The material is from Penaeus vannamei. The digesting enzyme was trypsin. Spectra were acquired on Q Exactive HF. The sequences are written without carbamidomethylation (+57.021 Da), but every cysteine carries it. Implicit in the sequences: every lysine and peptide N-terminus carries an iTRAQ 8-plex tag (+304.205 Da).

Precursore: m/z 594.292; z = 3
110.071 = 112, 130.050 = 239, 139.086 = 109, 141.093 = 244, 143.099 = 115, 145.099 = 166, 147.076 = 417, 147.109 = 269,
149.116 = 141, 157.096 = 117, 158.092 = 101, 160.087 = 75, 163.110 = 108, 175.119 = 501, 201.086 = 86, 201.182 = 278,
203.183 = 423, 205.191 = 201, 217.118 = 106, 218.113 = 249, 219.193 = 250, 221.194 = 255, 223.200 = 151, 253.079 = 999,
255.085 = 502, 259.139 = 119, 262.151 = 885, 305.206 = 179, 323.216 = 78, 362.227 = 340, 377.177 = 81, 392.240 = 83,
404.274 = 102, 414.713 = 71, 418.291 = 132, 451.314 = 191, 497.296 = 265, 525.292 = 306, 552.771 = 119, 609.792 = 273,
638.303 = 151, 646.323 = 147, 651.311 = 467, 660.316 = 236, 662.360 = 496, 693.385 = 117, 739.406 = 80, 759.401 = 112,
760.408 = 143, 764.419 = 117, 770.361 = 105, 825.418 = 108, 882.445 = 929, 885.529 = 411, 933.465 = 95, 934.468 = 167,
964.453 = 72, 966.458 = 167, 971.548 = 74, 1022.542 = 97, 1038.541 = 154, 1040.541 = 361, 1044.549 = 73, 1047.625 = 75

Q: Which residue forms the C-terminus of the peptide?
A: Q, glutamine.

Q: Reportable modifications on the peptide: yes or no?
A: Negative.

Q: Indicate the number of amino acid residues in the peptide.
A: Length: 12 residues.

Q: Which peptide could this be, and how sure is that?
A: RHDDFENTLMAQ (confidence 99%)

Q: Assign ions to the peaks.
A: y1 at 147.076, y2 at 218.113, b4++ at 414.713, b6++ at 552.771, b7++ at 609.792, b8++ at 660.316, y1-NH3 at 130.050, y2-NH3 at 201.086, b8-H2O++ at 651.311, imm(H) at 110.071

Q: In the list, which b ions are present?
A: b4, b6, b7 and b8.

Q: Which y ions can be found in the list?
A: y1 and y2.

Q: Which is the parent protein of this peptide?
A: Putative spectrin beta chain, non-erythrocytic 2 isoform X1 (C7M84_022168, A0A423U7J3), residues 1195 to 1206; the same sequence is also encoded elsewhere (other genes: 1).